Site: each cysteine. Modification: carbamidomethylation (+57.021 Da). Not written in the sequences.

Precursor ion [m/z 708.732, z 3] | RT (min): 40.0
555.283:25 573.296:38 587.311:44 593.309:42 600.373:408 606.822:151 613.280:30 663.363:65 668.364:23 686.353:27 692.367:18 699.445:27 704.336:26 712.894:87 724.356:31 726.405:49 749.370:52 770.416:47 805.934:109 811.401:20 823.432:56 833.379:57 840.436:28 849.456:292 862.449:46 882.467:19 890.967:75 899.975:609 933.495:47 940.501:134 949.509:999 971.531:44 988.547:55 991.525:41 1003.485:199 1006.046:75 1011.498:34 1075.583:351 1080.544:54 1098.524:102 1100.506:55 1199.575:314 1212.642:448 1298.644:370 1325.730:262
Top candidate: IIVTSADVLHSW[Dioxidation]AVPSLGVK
Conf.: 90%
Other possibilities: none found
Modifications: dioxidation on W12
Chemical formula: C97H158N24O29
Calculated mass: 2123.1627 Da
Share of listed intensity explained: 70%
Backbone bonds with an ion: 13 of 19
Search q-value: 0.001
From protein: Cytochrome c oxidase subunit 2 (COX2, P93285)
Residues: 178-197
Organism: Arabidopsis thaliana
Neutral mass: 2123.174 Da
Order not shown by the fragments: W12-A13, P15-K20
Peak assignments: {"y6+": 600.373, "y11++": 606.822, "y12++": 663.363, "y7+": 699.445, "y13++": 712.894, "y14++": 770.416, "y15++": 805.934, "y16-H2O++": 840.436, "y16++": 849.456, "y17-H2O++": 890.967, "y17++": 899.975, "y18-H2O++": 940.501, "y18++": 949.509, "y9-NH3+": 971.531, "y9+": 988.547, "y19++": 1006.046, "y10+": 1075.583, "y11+": 1212.642, "y12+": 1325.730}

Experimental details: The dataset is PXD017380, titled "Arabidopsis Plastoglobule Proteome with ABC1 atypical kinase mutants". Organism(s): Arabidopsis thaliana. Sample details: strain: Col-0; time: 2.5 weeks growth; medium: soil, 16 hour photoperiod. Protein digestion was performed with trypsin. Spectrometer: Q Exactive.